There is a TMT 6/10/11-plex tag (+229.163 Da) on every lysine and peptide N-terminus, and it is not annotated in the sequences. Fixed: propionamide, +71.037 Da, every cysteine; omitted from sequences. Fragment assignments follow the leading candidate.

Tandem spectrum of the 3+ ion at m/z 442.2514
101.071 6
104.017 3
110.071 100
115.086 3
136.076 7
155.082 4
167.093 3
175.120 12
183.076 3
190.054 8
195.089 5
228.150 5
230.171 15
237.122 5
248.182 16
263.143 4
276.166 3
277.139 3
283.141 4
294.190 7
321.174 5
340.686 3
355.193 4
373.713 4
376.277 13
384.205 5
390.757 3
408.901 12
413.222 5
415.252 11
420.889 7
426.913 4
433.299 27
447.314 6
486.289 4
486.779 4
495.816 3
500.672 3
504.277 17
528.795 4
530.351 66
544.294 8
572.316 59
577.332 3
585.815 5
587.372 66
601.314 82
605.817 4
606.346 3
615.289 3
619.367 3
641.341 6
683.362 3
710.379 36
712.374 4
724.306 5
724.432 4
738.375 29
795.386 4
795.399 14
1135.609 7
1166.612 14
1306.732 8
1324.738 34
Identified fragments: 110.071 (imm. H), 155.082 (int(GP)), 167.093 (int(GH-CO)), 195.089 (int(GH)), 230.171 (whole tag), 294.190 (y4^2+), 376.277 (y1), 433.299 (y2), 530.351 (y3), 544.294 (b4), 587.372 (y4), 601.314 (b5), 710.379 (a6), 724.432 (y5), 738.375 (b6), 795.399 (b7), 1324.738 (precursor)
Possible peptides:
1) AEGGGHGPGK, probability 98%
Formula: C51[13C]8H95N15[15N]2O17
Theoretical neutral mass: 1323.7301 Da
Mass error: +1.7 ppm
Bonds covered: 6 of 9
Neutral mass: 1323.732 Da

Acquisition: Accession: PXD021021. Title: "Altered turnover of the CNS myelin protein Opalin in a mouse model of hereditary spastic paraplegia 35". Species of origin: Mus musculus. Conditions of this sample: material: brain myelin; mixed conditions: wild type and FA2H knockout at 6, 13 and 17 months. The peptides come from proteins digested with trypsin. These spectra were measured on LTQ Orbitrap Velos. Multiply charged fragments may be listed at their singly charged m/z, since the data were charge-deconvoluted.